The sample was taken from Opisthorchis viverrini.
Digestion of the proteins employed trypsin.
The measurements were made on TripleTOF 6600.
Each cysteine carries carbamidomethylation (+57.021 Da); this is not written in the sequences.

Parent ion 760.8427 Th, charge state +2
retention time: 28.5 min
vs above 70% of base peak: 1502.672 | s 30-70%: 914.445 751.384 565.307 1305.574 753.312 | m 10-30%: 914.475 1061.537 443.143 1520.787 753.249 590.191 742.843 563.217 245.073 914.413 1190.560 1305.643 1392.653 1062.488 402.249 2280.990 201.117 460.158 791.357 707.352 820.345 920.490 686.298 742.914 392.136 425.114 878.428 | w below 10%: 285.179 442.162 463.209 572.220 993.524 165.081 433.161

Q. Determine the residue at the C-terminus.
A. It is arginine (R).

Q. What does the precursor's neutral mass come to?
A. Neutral mass = 2 × (m/z − 1.00728) = 1519.671 Da.

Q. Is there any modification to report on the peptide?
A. No reportable modification.

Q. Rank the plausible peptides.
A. QSDEFYWYVQR, very high, 99%

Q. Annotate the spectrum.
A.
- 402.25: y3 +VQR
- 565.31: y4 +Y
- 751.38: y5 +W
- 914.45: y6 +Y
- 1061.54: y7 +F
- 1190.56: y8 +E
- 1305.57: y9 +D
- 1392.65: y10 +S
- 460.16: b4
- 442.16: b4-H2O
- 443.14: b4-NH3
- 590.19: b5-NH3
- 753.25: b6-NH3
- 245.07: internal-DE

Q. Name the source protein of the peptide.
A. Uncharacterized protein (T265_05092, A0A074ZKU5), residues 53 to 63.

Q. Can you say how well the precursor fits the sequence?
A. Theoretical m/z 760.8439; mass error -1.5 ppm.